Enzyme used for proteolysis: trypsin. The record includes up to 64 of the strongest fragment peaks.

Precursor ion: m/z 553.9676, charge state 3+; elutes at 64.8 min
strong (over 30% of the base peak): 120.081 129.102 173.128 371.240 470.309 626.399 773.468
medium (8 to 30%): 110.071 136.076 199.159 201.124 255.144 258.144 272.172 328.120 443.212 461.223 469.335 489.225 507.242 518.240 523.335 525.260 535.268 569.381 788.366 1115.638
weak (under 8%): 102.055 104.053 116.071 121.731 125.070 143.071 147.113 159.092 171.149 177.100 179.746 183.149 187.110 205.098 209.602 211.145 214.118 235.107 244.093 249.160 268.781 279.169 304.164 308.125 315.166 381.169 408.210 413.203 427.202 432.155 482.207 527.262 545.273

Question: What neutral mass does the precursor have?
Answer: 1658.881 Da, calculated as (m/z − 1.00728) × 3.

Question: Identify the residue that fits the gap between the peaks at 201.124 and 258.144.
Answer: Observed 57.020, residue mass 57.021, matched to glycine (G).

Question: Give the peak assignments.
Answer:
272.172 y(2)
371.240 y(3)
470.309 y(4)
569.381 y(5)
626.399 y(6)
773.468 y(7)
201.124 b(2)
258.144 b(3)
545.273 b(6)
788.366 b(9)
255.144 y(2)-17
527.262 b(6)-18
173.128 a(2)
205.098 internal-FG
214.118 internal-GVG
244.093 internal-AGD
304.164 internal-VFG
104.053 Imm-M
120.081 Imm-F

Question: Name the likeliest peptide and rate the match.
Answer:
1. SLGVGMAGDVFGVVVPR [near certain, 99%]

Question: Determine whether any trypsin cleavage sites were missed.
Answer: Zero missed sites.

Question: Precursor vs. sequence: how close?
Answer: Expected m/z 553.9677; deviation -0.3 ppm.

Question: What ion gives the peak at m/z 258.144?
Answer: The peak at m/z 258.144 belongs to b(3), i.e. the first 3 residues (SLG), charge 1+.

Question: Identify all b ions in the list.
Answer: b2, b3, b6 and b9.